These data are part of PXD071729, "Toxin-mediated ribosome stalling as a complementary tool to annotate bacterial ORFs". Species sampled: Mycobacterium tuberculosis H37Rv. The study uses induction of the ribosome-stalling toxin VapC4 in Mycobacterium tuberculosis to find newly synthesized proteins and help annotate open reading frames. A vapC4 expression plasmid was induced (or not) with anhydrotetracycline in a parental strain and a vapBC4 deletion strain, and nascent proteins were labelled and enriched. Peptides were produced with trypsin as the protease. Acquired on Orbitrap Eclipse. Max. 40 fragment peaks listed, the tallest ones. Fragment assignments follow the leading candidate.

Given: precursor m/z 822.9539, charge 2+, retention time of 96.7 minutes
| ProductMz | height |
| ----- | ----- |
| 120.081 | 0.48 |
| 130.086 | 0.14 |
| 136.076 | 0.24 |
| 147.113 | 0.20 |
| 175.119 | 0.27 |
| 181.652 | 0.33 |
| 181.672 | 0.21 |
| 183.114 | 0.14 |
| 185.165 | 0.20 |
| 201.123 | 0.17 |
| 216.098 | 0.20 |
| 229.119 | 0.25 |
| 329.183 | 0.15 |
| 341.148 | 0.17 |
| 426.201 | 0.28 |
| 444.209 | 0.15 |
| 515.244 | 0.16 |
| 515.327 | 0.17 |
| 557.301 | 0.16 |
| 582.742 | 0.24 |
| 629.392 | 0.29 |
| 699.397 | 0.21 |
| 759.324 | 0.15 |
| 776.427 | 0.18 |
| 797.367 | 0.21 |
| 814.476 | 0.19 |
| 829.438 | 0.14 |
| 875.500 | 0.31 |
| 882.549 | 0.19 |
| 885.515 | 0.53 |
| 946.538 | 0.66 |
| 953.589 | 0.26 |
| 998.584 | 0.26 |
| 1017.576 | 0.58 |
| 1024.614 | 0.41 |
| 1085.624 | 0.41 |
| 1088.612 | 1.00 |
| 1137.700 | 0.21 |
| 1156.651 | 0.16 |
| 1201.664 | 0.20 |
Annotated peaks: 147.113 = y1+ +K | 629.392 = y6+ | 776.427 = y7+ +M[Oxidation] | 875.500 = y8+ +V | 946.538 = y9+ +A | 1017.576 = y10+ +A | 1088.612 = y11+ +A | 229.119 = b2+ +LD | 444.209 = b4+ +SQ | 130.086 = y1-NH3+ | 1024.614 = y11-CH4SO+ | 1137.700 = y12-CH4SO+ | 426.201 = b4-H2O+ | 201.123 = a2+ | 216.098 = int(SQ) | 329.183 = int(SQL)
Plausible peptides:
- LDSQLAAAVM[Oxidation]GIQAIK	99%
Molecular formula: C71H125N19O23S | Theoretical neutral mass: 1643.8916 Da | Precursor mass error: +1.0 ppm | Share of listed intensity explained: 48% | Backbone bonds with an ion: 9 of 15 | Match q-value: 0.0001 | From protein: Chorismate synthase (aroC, P9WPY1) | Position in protein: 244-259 | Species: Mycobacterium tuberculosis | Measured neutral mass: 1643.893 Da | Order not shown by the fragments: L1-D2, S3-Q4, G11-I15